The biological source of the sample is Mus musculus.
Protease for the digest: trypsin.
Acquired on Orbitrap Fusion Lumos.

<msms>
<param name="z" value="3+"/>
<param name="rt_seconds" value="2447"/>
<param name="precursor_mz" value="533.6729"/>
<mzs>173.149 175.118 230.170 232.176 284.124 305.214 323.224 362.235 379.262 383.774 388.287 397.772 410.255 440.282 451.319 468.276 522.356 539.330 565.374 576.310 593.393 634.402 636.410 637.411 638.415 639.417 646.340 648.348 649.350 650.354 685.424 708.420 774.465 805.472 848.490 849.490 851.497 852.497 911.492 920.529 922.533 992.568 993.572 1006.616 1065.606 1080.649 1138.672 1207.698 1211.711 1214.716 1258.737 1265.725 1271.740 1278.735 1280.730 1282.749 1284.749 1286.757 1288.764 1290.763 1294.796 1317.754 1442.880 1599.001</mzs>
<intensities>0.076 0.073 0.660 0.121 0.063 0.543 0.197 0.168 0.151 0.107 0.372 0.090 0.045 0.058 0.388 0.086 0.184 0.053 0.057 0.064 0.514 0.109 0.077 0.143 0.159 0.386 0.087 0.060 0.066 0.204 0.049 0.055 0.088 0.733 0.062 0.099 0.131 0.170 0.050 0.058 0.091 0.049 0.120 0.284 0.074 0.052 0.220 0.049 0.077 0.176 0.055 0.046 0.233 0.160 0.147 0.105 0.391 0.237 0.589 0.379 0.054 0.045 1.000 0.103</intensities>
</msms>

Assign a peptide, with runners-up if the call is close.
(tmtpro)-GK(tmtpro)PDAAK(tmtpro) (high, 99%)

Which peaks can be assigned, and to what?
284.124,int(PDA)
305.214,intact tag
362.235,b1
397.772,b2^2
451.319,y1
522.356,y2
539.330,b5^2
593.393,y3
708.420,y4
805.472,y5
1006.616,b4
1599.001,parent

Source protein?
High mobility group protein B1 (Hmgb1, P63158), residues 166 to 172; number of other genes with the same peptide: 2.

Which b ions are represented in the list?
b1, b2, b4 and b5.